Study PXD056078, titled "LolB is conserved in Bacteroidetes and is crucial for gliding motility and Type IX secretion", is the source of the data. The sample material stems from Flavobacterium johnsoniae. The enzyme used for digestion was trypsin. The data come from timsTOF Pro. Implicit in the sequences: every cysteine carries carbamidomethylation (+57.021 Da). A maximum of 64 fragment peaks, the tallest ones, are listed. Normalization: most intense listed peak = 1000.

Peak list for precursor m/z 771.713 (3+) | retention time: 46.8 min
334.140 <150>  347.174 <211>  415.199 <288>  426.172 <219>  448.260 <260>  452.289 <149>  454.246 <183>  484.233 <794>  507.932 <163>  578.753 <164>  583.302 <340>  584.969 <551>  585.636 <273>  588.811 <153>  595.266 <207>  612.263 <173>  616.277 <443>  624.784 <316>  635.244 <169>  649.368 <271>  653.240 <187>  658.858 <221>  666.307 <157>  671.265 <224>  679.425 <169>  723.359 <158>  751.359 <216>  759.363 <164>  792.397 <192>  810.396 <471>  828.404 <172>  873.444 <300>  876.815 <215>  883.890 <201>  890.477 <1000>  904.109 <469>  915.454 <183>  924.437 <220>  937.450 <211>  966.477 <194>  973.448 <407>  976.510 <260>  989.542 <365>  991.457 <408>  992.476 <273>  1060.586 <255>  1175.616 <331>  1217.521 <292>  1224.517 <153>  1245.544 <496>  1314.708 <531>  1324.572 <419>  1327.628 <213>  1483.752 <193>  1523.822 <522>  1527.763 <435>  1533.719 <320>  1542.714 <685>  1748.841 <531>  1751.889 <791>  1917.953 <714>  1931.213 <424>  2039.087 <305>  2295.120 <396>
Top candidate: HQAFVGTSYFDAVQNTVMIGK
Assignment confidence: weak, 45%
Other contenders: HQAFVGTSYFDAVQNTVMLGK - weak, 45%
Mass alone cannot separate the I and L versions.
Neutral mass: 2312.117 Da
Ion assignments (first sequence): internal FDA (334.14) | internal QAF (347.17) | y4 (448.26) | b4 (484.23) | b5 (583.30) | b7-H2O (723.36) | b8-H2O (810.40) | b8 (828.40) | y8-NH3 (873.44) | y8 (890.48) | y17 2+ (915.45) | b17-H2O 2+ (924.44) | b9-H2O (973.45) | y9 (989.54) | b9 (991.46) | y10 (1060.59) | y11 (1175.62) | b14-H2O (1533.72)